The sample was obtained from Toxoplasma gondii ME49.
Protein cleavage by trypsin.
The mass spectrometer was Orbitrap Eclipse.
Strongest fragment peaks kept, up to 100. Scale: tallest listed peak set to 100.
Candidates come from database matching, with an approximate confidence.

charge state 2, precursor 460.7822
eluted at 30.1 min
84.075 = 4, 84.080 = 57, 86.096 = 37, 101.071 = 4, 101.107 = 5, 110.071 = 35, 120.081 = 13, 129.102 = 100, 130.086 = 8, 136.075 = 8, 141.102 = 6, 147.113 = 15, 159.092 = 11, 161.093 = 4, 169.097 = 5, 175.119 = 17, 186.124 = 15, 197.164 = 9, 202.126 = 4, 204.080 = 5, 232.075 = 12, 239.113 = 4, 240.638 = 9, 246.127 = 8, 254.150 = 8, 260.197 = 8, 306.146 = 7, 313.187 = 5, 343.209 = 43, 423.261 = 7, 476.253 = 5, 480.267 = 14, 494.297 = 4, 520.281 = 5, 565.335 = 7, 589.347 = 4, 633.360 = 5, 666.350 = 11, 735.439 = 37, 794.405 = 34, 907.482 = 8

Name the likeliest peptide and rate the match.
GKGLAAYLK (0.99)

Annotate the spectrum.
y1+ (147.113) | y2+ (260.197) | y3+ (423.261) | y4+ (494.297) | y5+ (565.335) | y7+ (735.439) | b2+ (186.124) | y1-H2O+ (129.102) | y1-NH3+ (130.086) | b2-NH3+ (169.097) | internal AAY (306.146) | internal GLAA (313.187) | imm(K-NH3) (84.080) | imm(L/I) (86.096) | imm(K) (101.107) | imm(Y) (136.075)
Further peaks fit a co-eluting peptide: KIAC[Carbamidomethyl]IGAWHPAR (3+, m/z 460.58): y1+ (175.119) | y3+ (343.209) | y4+ (480.267) | y5+ (666.350) | y7+ (794.405)